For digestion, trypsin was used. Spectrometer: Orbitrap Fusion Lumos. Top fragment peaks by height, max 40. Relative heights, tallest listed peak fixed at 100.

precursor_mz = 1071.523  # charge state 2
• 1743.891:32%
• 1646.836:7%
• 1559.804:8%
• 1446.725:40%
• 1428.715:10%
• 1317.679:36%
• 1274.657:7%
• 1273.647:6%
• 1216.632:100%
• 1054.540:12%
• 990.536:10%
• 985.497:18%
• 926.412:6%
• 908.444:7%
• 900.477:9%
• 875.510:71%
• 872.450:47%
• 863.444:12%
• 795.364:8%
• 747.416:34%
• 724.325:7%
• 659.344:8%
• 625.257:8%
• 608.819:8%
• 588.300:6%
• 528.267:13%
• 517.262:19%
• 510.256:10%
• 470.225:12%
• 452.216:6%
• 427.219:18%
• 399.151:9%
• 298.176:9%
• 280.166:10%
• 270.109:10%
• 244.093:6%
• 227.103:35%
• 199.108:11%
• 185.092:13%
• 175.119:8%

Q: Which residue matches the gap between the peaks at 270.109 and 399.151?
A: They sit 129.042 apart, and that matches glutamate (E) (residue mass 129.043).

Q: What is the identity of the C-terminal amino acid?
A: Arginine (R).

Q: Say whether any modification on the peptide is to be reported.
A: No, there is none to report.

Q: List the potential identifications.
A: GDPEPSIETPEDKPNFTLR [secure, 99%]

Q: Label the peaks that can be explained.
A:
175.119,y1
747.416,y6
875.510,y7
990.536,y8
1216.632,y10
608.819,y10(2+)
1317.679,y11
659.344,y11(2+)
1446.725,y12
1559.804,y13
1646.836,y14
1743.891,y15
872.450,y15(2+)
985.497,y17(2+)
270.109,b3
399.151,b4
926.412,b9
1428.715,y12-H2O
863.444,y15-H2O(2+)
185.092,internal PS
199.108,internal TP
227.103,internal PE
280.166,internal PSI-H2O
298.176,internal PSI
427.219,internal EPSI
470.225,internal PEDK
528.267,internal PSIET